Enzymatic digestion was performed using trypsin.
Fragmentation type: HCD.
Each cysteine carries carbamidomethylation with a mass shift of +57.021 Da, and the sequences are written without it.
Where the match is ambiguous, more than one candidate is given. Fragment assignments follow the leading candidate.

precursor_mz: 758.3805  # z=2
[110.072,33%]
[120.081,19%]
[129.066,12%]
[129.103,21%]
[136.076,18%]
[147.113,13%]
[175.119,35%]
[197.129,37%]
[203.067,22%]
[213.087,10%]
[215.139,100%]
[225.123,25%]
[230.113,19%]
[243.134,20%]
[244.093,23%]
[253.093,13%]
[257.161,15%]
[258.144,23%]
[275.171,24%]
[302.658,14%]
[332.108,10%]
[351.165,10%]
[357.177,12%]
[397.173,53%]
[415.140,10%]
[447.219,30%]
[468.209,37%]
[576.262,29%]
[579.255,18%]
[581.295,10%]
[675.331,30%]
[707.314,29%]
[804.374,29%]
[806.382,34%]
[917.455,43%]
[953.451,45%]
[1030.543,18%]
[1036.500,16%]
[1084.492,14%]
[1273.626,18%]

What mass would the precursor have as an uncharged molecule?
1514.746 Da = 2 × (m/z − 1.00728).

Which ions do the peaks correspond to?
147.113 is y1 +K | 275.171 is y2 +Q | 447.219 is y4 +GD | 576.262 is y5 +E | 675.331 is y6 +V | 804.374 is y7 +E | 917.455 is y8 +L | 1030.543 is y9 +L | 1273.626 is y12 +GDA | 243.134 is b2 +EI | 129.103 is y1-18 | 257.161 is y2-18 | 258.144 is y2-17 | 225.123 is b2-18 | 397.173 is b4-18 | 468.209 is b5-18 | 581.295 is b6-18 | 215.139 is a2 | 244.093 is internal DQ | 357.177 is internal IGDA

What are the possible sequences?
EIGDALLEVEGDQK - very high

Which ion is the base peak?
What appears at m/z 215.139 is a2, namely the first 2 residues (EI), charge 1+, minus CO.